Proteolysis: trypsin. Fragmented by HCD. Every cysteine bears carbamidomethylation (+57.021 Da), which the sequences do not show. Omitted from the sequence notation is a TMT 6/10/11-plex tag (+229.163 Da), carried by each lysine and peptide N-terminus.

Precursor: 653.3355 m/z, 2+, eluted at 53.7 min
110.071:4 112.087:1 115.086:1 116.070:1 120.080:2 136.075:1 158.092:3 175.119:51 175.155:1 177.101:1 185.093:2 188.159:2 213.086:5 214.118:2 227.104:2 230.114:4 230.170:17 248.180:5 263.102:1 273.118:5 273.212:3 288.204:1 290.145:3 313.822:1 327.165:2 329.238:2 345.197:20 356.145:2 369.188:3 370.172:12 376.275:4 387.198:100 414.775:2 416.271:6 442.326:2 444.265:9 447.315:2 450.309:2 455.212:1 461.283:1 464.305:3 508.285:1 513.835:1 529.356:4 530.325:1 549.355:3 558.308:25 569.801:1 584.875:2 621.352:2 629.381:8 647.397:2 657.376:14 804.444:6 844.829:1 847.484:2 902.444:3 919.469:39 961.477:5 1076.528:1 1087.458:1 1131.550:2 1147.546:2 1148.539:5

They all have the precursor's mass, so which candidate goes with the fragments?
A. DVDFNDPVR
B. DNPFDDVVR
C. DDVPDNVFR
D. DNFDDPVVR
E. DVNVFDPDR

Choice E, DVNVFDPDR.

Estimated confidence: 99%
Fragment matches:
- imm(R-NH3), 112.087
- imm(F), 120.080
- y1-NH3, 158.092
- y1, 175.119
- DP-CO internal, 185.093
- DP internal, 213.086
- VN internal, 214.118
- whole tag, 230.170
- FD internal, 263.102
- y2-NH3, 273.118
- y2, 290.145
- b1, 345.197
- y3-H2O, 369.188
- y3-NH3, 370.172
- y3, 387.198
- a2, 416.271
- b2, 444.265
- b3, 558.308
- a4, 629.381
- b4, 657.376
- b5, 804.444
- b6-NH3, 902.444
- b6, 919.469
- y8, 961.477
- b8, 1131.550